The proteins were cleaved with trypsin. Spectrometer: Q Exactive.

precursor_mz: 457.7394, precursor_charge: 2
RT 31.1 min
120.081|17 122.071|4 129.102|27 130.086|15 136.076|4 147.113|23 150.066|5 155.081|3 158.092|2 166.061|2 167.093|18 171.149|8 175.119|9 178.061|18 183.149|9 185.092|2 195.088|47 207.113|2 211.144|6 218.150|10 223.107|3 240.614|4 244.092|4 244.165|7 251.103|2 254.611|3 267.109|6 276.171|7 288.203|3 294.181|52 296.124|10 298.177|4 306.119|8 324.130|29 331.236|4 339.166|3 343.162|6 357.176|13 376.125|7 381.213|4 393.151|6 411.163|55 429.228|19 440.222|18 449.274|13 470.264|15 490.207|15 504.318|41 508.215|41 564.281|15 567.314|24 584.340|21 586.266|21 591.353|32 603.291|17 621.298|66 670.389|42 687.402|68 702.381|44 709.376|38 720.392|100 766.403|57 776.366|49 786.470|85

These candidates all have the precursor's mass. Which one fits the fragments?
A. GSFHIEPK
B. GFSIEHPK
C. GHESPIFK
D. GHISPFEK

Result: C, GHESPIFK. Matches among the b and y ions: 3 for A, 3 for B, 12 for C and 4 for D.

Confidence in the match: 99%
Fragment annotation: 147.11 (y1); 294.18 (y2); 504.32 (y4); 591.35 (y5); 720.39 (y6); 429.23 (y7²⁺); 195.09 (b2); 324.13 (b3); 411.16 (b4); 508.22 (b5); 254.61 (b5²⁺); 621.30 (b6); 129.10 (y1-H2O); 130.09 (y1-NH3); 276.17 (y2-H2O); 702.38 (y6-H2O); 306.12 (b3-H2O); 393.15 (b4-H2O); 490.21 (b5-H2O); 603.29 (b6-H2O); 167.09 (a2); 183.15 (int PI-CO); 185.09 (int SP); 211.14 (int PI); 267.11 (int HE); 298.18 (int SPI); 120.08 (imm F)